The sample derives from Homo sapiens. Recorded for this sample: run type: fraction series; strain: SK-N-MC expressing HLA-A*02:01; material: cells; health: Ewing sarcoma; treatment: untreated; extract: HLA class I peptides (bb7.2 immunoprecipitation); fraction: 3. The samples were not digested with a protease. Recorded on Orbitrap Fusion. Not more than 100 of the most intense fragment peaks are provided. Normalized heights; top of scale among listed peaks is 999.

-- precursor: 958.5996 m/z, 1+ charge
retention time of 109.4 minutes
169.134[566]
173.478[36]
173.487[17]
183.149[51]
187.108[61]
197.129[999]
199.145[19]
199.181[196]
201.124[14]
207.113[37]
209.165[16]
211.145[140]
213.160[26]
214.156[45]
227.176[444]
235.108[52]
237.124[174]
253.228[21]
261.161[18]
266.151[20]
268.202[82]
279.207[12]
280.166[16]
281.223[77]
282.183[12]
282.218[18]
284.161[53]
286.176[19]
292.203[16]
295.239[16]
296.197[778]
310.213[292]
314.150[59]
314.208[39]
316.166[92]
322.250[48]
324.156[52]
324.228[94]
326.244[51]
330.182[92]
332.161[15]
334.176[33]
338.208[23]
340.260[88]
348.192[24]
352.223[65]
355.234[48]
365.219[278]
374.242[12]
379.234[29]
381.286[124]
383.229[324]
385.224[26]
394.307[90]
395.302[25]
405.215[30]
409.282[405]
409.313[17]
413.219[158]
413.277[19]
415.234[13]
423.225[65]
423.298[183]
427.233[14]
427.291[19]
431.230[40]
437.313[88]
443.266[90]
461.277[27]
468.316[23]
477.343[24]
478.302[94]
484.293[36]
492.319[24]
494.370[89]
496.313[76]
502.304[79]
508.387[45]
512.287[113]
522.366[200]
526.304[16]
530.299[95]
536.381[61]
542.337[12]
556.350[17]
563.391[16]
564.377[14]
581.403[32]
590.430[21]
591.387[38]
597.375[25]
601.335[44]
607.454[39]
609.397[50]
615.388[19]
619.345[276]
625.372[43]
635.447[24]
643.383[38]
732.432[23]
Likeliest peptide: LLLPVVSFA, secure
Precursor error: +2.5 ppm | Explained intensity: 18% | Cleavages seen: 6 of 8 | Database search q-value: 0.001 | Protein: Cathepsin K (CTSK, P43235) | Position in protein: 7-15 | Protein's organism: Homo sapiens | Observed mass: 957.592 Da
Fragment annotation: 237.124 -> y2; 324.156 -> y3; 423.225 -> y4; 619.345 -> y6; 732.432 -> y7; 227.176 -> b2; 340.260 -> b3; 437.313 -> b4; 536.381 -> b5; 635.447 -> b6; 405.215 -> y4-H2O; 601.335 -> y6-H2O; 199.181 -> a2; 508.387 -> a5; 607.454 -> a6